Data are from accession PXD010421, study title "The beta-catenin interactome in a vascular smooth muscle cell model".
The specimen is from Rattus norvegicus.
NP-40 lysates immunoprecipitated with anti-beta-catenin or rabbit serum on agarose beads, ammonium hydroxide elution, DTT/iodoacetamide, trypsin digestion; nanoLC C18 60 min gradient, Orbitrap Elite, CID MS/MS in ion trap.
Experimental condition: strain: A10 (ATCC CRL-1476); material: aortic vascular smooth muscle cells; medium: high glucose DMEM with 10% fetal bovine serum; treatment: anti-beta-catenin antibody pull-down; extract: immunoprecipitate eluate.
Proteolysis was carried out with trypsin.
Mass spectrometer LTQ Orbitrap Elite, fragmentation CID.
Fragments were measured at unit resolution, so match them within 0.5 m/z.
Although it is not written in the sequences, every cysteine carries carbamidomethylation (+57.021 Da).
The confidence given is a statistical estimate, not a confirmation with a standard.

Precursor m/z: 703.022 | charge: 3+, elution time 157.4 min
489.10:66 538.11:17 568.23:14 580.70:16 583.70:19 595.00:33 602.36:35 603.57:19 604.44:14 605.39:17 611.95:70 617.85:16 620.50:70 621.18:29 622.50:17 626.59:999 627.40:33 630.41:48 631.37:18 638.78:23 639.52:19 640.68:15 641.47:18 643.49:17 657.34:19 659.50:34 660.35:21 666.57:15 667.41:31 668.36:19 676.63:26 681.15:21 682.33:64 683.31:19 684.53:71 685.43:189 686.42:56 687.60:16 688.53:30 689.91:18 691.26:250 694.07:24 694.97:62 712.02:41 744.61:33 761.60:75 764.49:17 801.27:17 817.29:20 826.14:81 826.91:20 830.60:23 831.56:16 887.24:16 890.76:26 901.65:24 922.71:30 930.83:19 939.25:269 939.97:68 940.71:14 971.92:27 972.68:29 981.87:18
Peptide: ETPEEVAAEVLAEVITAAVK plus a calcium ion in place of two protons (+37.947 Da), site not determined
Reliability: 90%
Could also be: -
From protein: A-kinase anchor protein 8 (Akap8, Q63014)
Position in protein: 564-583
Protein's organism: Rattus norvegicus
What each peak is:
489.10 66 unknown
538.11 17 unknown
568.23 14 unknown
580.70 16 unknown
583.70 19 unknown
595.00 33 unknown
602.36 35 y6
603.57 19 unknown
604.44 14 unknown
605.39 17 unknown
611.95 70 unknown
617.85 16 unknown
620.50 70 unknown
621.18 29 unknown
622.50 17 unknown
626.59 999 unknown
627.40 33 unknown
630.41 48 unknown
631.37 18 unknown
638.78 23 unknown
639.52 19 unknown
640.68 15 unknown
641.47 18 unknown
643.49 17 unknown
657.34 19 unknown
659.50 34 unknown
660.35 21 unknown
666.57 15 unknown
667.41 31 unknown
668.36 19 unknown
676.63 26 unknown
681.15 21 unknown
682.33 64 unknown
683.31 19 unknown
684.53 71 unknown
685.43 189 b6
686.42 56 b6 13C
687.60 16 unknown
688.53 30 unknown
689.91 18 unknown
691.26 250 unknown
694.07 24 unknown
694.97 62 unknown
712.02 41 y14^2
744.61 33 unknown
761.60 75 y15^2
764.49 17 unknown
801.27 17 unknown
817.29 20 unknown
826.14 81 y16^2
826.91 20 unknown
830.60 23 y8
831.56 16 unknown
887.24 16 unknown
890.76 26 unknown
901.65 24 y9
922.71 30 unknown
930.83 19 unknown
939.25 269 y18^2
939.97 68 unknown
940.71 14 unknown
971.92 27 unknown
972.68 29 unknown
981.87 18 unknown